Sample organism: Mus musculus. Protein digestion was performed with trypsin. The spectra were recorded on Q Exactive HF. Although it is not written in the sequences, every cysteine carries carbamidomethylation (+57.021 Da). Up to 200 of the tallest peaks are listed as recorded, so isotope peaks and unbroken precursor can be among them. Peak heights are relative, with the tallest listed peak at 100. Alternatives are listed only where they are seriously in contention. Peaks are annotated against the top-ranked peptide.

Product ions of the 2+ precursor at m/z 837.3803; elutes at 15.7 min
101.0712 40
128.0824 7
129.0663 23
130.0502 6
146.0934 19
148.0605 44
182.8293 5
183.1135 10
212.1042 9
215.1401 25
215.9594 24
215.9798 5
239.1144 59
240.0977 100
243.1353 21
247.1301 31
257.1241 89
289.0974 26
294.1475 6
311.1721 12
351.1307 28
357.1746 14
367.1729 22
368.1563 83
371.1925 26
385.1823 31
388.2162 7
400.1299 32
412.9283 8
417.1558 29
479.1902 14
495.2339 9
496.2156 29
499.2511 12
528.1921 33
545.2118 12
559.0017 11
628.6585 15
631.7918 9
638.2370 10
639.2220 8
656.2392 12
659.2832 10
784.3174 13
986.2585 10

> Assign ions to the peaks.
| m/z | ion |
|---|---|
| 148.0605 | y_1 |
| 247.1301 | y_2 |
| 243.1353 | b_2 |
| 371.1925 | b_3 |
| 499.2511 | b_4 |
| 659.2832 | b_5 |
| 130.0502 | y_1-H2O |
| 357.1746 | y_3-H2O |
| 215.1401 | a_2 |
| 101.0712 | Q immonium |

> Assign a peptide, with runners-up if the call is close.
LEQQCQQQQQQVE
Probability: 99%
Other candidates: none close

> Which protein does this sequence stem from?
Nuclear mitotic apparatus protein 1 (Numa1, E9Q7G0), residues 1128 to 1140.

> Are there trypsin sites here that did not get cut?
It has none.

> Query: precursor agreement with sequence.
Expected m/z 837.3810; deviation -0.9 ppm.

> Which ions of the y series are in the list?
y1 and y2.